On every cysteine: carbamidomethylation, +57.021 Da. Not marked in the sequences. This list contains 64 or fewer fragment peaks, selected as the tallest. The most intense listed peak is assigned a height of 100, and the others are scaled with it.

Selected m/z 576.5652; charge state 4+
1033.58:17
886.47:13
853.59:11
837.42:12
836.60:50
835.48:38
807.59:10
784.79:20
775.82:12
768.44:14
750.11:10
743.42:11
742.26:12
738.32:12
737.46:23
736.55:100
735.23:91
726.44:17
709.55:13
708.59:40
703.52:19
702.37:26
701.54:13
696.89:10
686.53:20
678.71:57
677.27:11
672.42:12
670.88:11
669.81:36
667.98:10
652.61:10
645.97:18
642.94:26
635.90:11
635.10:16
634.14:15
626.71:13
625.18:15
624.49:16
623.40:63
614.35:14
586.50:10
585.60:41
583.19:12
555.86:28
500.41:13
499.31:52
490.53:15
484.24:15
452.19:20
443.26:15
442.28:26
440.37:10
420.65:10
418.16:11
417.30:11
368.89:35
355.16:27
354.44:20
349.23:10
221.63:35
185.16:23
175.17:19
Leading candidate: VVRPGGGIVLANHFGQSN[Deamidated]GPVAR (confidence 99%)
Modifications: deamidation on N18
Precursor error: +1.0 ppm
Intensity explained: 53%
Protein: SAM-dependent methyltransferase (BK022_17430, A0A1S1P4Z0)
Residues: 141-163
Species: Methylorubrum extorquens
Measured neutral mass: 2302.232 Da
Order not fixed by the main ion series: V1-R3, P4-G7, G15-S17, P20-A22
Assignments:
- y1, 175.17
- y4, 442.28
- y4++, 221.63
- y5, 499.31
- y6, 614.35
- y9, 886.47
- y10, 1033.58
- y11++, 585.60
- y12++, 642.94
- y13++, 678.71
- y14++, 735.23
- b3, 355.16
- b7, 623.40
- b8, 736.55
- b8++, 368.89
- b9, 835.48
- b17-H2O++, 836.60
- y5 M+1, 500.41
- b7 M+1, 624.49
- b8 M+1, 737.46

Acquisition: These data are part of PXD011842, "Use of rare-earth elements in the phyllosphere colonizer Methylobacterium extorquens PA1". Sampled organism(s): Methylorubrum extorquens PA1. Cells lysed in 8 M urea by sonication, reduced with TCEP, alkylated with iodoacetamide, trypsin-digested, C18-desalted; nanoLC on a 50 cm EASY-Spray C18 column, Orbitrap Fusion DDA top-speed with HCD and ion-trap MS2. Recorded for this sample: strain: PA1; material: bacterial cells. Peptides were generated by digestion with trypsin. The peptide ions were fragmented by HCD; the mass spectrometer was Orbitrap Fusion. The fragment scans are low resolution (about ±0.5 m/z).